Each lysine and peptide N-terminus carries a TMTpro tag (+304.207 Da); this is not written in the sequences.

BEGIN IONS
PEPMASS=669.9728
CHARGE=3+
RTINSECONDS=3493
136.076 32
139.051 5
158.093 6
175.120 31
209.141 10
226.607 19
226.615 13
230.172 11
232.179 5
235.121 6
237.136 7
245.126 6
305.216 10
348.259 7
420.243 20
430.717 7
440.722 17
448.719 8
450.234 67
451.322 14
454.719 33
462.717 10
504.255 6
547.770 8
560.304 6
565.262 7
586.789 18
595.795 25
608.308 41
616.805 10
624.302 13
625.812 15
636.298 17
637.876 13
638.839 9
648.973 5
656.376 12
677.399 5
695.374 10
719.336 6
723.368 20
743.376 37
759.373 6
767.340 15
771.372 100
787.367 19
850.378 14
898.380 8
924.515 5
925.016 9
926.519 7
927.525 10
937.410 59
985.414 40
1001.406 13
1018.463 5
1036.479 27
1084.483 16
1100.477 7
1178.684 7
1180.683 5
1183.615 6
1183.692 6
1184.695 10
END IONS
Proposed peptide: DMGYHVSM[Oxidation]MADSTSR [80%]; DM[Oxidation]GYHVSMMADSTSR [15%]
The site of the modification is ambiguous.
From protein: V-type proton ATPase catalytic subunit A (Atp6v1a, P50516) | Taxon: Mus musculus
Explained peaks for the first candidate:
136.076	Y immonium
158.093	y1-NH3
175.120	y1
209.141	int(HV-CO)
237.136	int(HV)
245.126	y2-NH3
305.216	tag ion
420.243	b1
450.234	y4
454.719	b5++
504.255	b6++
547.770	b7++
565.262	y5
608.308	b3
636.298	y6
743.376	a4
767.340	y7
771.372	b4
850.378	y8-CH4SO
937.410	y9-CH4SO
1001.406	y9
1036.479	y10-CH4SO
1100.477	y10

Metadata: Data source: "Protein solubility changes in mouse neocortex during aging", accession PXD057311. Species sampled: Mus musculus. The study examines how protein solubility changes in mouse neocortex during aging, profiling the insoluble proteome (insolubilome) as a readout of proteostasis. Neocortex tissue fractions from mice of different ages were labelled with 18-plex TMT, pooled and fractionated, so every run contains all conditions. Sample details: run type: fraction series; material: neocortex; fraction: basic pH fraction 64. Digest: trypsin. Spectra from Orbitrap Exploris 480, fragmentation method HCD.